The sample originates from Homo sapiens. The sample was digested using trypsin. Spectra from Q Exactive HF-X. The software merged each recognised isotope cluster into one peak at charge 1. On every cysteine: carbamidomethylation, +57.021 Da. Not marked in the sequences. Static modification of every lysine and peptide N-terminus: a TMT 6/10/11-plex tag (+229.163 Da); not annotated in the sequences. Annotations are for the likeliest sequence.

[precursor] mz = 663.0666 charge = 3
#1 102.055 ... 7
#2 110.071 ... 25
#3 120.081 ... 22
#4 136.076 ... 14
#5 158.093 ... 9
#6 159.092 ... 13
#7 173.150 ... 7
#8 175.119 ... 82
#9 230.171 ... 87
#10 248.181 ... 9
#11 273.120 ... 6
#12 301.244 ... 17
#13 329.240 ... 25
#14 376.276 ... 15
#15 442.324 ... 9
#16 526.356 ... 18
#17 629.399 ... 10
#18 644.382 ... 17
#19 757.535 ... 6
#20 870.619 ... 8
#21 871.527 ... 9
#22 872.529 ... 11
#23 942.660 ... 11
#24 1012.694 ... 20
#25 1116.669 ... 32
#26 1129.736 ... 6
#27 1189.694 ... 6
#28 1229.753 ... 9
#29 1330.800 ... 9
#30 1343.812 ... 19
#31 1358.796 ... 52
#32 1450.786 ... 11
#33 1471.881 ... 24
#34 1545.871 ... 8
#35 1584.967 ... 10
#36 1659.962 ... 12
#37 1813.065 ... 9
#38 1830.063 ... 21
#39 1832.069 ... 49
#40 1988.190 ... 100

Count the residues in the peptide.
It has 13 residues.

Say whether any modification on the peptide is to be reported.
None.

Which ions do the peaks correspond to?
175.119 (y1 +R) | 629.399 (y5) | 871.527 (y7 +LE) | 1343.812 (y9 +KD) | 1545.871 (y11 +SD) | 329.240 (b1 +V) | 442.324 (b2 +I) | 644.382 (b4 +SD) | 1116.669 (b6 +KD) | 1229.753 (b7 +L) | 1358.796 (b8 +E) | 1471.881 (b9 +L) | 1584.967 (b10 +L) | 1813.065 (b12 +LD) | 158.093 (y1-NH3) | 273.120 (y2-NH3) | 301.244 (a1) | 1330.800 (a8) | 102.055 (imm(E)) | 230.171 (tag ion)

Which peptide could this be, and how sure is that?
VISDKDLELLLDR
How sure: firm, 99%
Other possibilities: nothing close